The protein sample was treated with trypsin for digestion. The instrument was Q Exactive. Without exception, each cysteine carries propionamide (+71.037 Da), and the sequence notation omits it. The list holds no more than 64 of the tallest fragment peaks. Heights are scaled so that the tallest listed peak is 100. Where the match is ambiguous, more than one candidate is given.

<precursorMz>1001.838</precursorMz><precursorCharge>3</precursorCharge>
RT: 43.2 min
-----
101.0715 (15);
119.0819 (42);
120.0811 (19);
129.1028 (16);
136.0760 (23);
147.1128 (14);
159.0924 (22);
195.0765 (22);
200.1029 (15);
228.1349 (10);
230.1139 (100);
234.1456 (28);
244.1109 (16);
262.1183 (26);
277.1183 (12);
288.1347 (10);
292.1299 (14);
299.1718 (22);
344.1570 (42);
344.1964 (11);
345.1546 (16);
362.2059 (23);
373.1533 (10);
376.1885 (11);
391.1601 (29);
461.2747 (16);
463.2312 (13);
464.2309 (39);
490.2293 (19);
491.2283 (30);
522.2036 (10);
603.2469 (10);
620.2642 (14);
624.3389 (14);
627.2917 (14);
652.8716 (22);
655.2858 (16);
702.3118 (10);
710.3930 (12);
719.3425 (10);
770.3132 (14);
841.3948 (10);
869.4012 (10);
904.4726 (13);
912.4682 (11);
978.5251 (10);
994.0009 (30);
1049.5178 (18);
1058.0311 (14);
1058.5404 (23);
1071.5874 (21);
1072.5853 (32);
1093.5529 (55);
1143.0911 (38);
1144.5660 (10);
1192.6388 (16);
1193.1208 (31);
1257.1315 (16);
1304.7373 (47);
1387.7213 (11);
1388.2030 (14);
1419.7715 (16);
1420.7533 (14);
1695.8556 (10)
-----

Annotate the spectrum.
147.1128 [y1 +K], 234.1456 [y2 +S], 362.2059 [y3 +Q], 461.2747 [y4 +V], 624.3389 [y5 +Y], 978.5251 [y9], 1304.7373 [y12 +GLR], 652.8716 [y12++], 1419.7715 [y13 +N[Deamidated]], 710.3930 [y13++], 1695.8556 [y15 +FE], 912.4682 [y16++ +Q], 994.0009 [y17++ +Y], 1058.0311 [y18++ +Q], 1093.5529 [y19++ +A], 1143.0911 [y20++ +V], 1192.6388 [y21++ +V], 1257.1315 [y22++ +E], 230.1139 [b2 +TQ], 344.1570 [b3 +N], 491.2283 [b4 +F], 620.2642 [b5 +E], 719.3425 [b6 +V], 129.1028 [y1-H2O], 344.1964 [y3-H2O], 1049.5178 [y18-NH3++], 603.2469 [b5-NH3], 702.3118 [b6-NH3], 463.2312 [a4], 200.1029 [int. AQ], 228.1349 [int. VQ], 262.1183 [int. NF], 277.1183 [int. FE], 292.1299 [int. QY], 299.1718 [int. VAQ], 373.1533 [int. NFE-H2O], 376.1885 [int. FEV], 391.1601 [int. NFE], 490.2293 [int. NFEV], 101.0715 [immonium Q], 120.0811 [immonium F], 136.0760 [immonium Y], 1058.5404 [y18++ isotope]

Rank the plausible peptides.
1. TQNFEVVAQYQFEN[Deamidated]GLRPSVAYVQSK (confidence 0.99)